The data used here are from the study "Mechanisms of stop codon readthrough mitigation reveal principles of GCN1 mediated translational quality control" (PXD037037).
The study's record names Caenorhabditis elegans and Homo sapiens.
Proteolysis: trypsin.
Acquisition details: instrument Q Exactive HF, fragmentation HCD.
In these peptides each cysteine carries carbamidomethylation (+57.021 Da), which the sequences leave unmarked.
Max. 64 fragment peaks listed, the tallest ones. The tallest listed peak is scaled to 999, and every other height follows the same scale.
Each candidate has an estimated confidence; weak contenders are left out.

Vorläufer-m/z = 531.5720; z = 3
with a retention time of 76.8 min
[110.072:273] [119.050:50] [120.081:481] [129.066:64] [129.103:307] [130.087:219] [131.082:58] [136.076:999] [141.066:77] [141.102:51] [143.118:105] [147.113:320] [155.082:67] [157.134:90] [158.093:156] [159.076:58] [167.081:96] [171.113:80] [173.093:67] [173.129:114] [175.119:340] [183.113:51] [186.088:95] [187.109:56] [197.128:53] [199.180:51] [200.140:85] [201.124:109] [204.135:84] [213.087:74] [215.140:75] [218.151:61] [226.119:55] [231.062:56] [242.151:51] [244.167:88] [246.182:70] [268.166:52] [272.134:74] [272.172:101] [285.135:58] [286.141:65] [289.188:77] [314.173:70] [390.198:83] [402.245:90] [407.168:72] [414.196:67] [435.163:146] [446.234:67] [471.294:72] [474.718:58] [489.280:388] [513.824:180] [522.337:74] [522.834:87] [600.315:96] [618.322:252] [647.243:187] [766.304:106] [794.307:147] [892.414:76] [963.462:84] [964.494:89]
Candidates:
#1 EADHPDFYESLNR, good
PTMs: none
Elemental formula: C69H97N19O25
Theoretical neutral mass: 1591.6903 Da
Matched intensity: 50%
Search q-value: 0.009
Observed mass: 1591.694 Da
Residues whose order the peaks leave open: E1-Y8, L11-N12
Peak annotations:
110.072,imm. H
120.081,imm. F
136.076,imm. Y
158.093,y1-NH3
173.093,a2
173.129,internal SL-CO
175.119,y1
183.113,internal SL-H2O
201.124,internal SL
213.087,internal PD
272.134,y2-NH3
402.245,y3
435.163,b4-H2O
489.280,y4
600.315,y5-H2O
618.322,y5
647.243,b6-H2O
794.307,b7-H2O